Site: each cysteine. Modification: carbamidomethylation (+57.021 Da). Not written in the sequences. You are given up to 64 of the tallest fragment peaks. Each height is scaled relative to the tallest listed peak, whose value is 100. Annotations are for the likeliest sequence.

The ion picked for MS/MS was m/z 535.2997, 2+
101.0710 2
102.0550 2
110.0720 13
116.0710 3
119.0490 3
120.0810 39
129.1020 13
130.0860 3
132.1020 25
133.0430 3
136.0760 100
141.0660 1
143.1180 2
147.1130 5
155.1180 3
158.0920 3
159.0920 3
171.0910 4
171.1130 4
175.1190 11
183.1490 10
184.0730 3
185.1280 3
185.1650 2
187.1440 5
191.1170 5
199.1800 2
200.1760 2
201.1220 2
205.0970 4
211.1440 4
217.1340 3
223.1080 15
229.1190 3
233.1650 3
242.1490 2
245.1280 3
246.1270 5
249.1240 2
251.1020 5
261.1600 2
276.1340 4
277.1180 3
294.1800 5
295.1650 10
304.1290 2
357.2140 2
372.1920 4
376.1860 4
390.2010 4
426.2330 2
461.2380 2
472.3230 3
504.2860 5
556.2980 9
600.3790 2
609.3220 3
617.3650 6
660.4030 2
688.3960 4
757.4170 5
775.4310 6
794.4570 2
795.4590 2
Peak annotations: immonium E (102.0550), immonium F (120.0810), y1 (132.1020), immonium Y (136.0760), int(LA) (185.1280), a2 (200.1760), int(VE-28) (201.1220), b2-17 (211.1440), int(SY-28) (223.1080), int(VE) (229.1190), int(FL-28) (233.1650), int(EF-28) (249.1240), int(SY) (251.1020), int(FL) (261.1600), int(EF) (277.1180), y2 (295.1650), b3 (357.2140), int(EFL-18) (372.1920), int(VEF) (376.1860), int(EFL) (390.2010), b8-17(2+) (461.2380), b4 (504.2860), b5 (617.3650), a6 (660.4030), b6 (688.3960), b7-18 (757.4170), b7 (775.4310)
Sequence: KVEFLASYL
Posterior probability: 0.99
Next best: none found
Mods: none | Formula: C52H80N10O14 | Calculated mass: 1068.5855 Da | Precursor mass error: -0.7 ppm | Bonds covered: 6 of 8 | Protein: 60S ribosomal protein L6 (NCU02707, Q7SH22) | Neutral mass: 1068.585 Da | Peptide ends: one end was not made by the enzyme | Stretches of unproven order: K1-E3

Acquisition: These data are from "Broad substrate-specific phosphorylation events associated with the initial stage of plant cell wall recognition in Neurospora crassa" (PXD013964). Sample: Neurospora crassa. The sample: strain: FGSC 2489; genotype: wild type; medium: Vogel's salts, pre-grown on 2% sucrose; treatment: glucomannodextrins; dose: 2 mM; time: 2 minute. Protein cleavage by trypsin. Instrument used: Q Exactive.